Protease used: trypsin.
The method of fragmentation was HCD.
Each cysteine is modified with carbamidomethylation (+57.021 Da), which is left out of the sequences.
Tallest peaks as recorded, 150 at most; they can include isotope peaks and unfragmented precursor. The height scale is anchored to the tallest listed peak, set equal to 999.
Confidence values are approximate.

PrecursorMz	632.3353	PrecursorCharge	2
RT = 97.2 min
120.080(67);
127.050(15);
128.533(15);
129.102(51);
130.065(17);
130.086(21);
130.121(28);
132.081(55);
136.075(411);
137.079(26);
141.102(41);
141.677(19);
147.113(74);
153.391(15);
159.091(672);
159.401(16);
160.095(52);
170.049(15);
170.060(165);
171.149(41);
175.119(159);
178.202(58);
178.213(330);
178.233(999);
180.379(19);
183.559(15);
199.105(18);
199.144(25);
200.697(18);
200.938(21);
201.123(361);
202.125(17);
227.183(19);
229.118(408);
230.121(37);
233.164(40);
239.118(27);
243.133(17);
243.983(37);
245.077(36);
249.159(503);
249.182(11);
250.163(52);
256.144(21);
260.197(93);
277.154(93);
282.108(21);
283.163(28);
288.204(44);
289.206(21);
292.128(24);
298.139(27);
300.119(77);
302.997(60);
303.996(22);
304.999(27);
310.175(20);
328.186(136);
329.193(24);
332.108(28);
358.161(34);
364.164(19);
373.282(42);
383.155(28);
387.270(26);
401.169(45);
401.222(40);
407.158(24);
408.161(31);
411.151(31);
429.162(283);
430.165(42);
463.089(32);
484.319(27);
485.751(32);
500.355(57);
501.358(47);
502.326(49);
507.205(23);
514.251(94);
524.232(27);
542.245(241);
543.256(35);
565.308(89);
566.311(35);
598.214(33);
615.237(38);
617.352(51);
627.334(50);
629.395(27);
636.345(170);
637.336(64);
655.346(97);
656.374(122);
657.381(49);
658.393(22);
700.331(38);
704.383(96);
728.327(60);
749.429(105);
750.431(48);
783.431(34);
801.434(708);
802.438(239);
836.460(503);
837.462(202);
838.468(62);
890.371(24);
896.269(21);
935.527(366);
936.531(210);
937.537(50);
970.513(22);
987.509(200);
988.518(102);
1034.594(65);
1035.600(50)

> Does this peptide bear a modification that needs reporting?
No modifications to list.

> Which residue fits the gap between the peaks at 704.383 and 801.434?
Spacing 97.051 -> proline (P), residue mass 97.053.

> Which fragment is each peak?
{"129.102": "y1-H2O+", "130.086": "y1-NH3+", "136.075": "Imm-Y", "137.079": "Imm-Y M+1", "147.113": "y1+", "159.091": "Imm-W", "160.095": "Imm-W M+1", "249.159": "a2+", "250.163": "a2+ M+1", "260.197": "y2+", "277.154": "b2+", "282.108": "internal-PSD-H2O", "300.119": "internal-PSD", "332.108": "internal-SDE", "358.161": "internal-DEI", "373.282": "y3+", "401.222": "y7++", "429.162": "internal-PSDE", "430.165": "internal-PSDE M+1", "484.319": "y4-H2O+", "485.751": "y8-NH3++", "502.326": "y4+", "542.245": "internal-PSDEI", "617.352": "y5+", "704.383": "y6+", "783.431": "y7-H2O+", "801.434": "y7+", "802.438": "y7+ M+1", "987.509": "y8+", "988.518": "y8+ M+1"}

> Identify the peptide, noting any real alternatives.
{"YIWPSDEILK": "near certain"}

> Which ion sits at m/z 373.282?
m/z: 373.282 | Ion: y3+ | Description: the last 3 residues (ILK), charge 1+